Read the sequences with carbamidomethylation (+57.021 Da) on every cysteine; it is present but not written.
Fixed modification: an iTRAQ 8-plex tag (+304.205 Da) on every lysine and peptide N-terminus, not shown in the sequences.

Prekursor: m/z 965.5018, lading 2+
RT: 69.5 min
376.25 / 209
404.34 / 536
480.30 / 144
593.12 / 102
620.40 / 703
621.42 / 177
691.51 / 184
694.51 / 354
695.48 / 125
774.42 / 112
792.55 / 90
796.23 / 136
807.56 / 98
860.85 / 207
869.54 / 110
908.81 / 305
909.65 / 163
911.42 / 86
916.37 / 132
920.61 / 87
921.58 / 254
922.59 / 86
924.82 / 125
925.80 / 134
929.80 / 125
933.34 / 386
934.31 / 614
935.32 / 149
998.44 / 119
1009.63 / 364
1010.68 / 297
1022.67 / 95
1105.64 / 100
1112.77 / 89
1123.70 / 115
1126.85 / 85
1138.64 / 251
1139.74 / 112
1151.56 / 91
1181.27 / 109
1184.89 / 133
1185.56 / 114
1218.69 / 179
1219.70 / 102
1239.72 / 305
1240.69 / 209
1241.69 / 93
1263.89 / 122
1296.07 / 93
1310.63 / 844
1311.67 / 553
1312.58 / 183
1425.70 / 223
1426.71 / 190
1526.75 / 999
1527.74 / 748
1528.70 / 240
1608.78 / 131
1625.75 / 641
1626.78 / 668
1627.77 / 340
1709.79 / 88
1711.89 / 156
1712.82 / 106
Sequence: VTDATETTITISW(diox)R
Posterior probability: 0.85
Chemical formula: C76[13C]7H136N21[15N]O30 | Theoretical neutral mass: 1928.9998 Da | Precursor mass error: -5.6 ppm | Intensity explained: 61% | Cleavages seen: 10 of 13 | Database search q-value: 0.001 | Protein match: Fibronectin (Fn1, P04937) | Protein positions: 1912-1925
Fragment assignments: y2-NH3 or a1 = 376.25; b1 = 404.34; y3 = 480.30; b3 = 620.40; b3 iso1 = 621.42; b4 = 691.51; y5 = 694.51; y5 iso1 = 695.48; b5-H2O = 774.42; b5 = 792.55; y6 = 807.56; y7 = 908.81; y7 iso1 = 909.65; b6 = 921.58; b6 iso1 = 922.59; y8 = 1009.63; y8 iso1 = 1010.68; b7 = 1022.67; b8-H2O = 1105.64; b8 = 1123.70; y9 = 1138.64; y9 iso1 = 1139.74; b9-H2O = 1218.69; b9-H2O iso1 = 1219.70; y10 = 1239.72; y10 iso1 = 1240.69; y11 = 1310.63; y11 iso1 = 1311.67; y12 = 1425.70; y12 iso1 = 1426.71; y13 = 1526.75; y13 iso1 = 1527.74

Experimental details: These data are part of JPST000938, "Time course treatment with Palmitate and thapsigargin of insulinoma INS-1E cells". The sample derives from Rattus rattus. Sample conditions: material: INS-1E insulinoma cells; strain: INS-1E. Digested with trypsin. Acquired on LTQ Orbitrap Velos with CID. Fragment masses are of low resolution, good to about 0.5 m/z.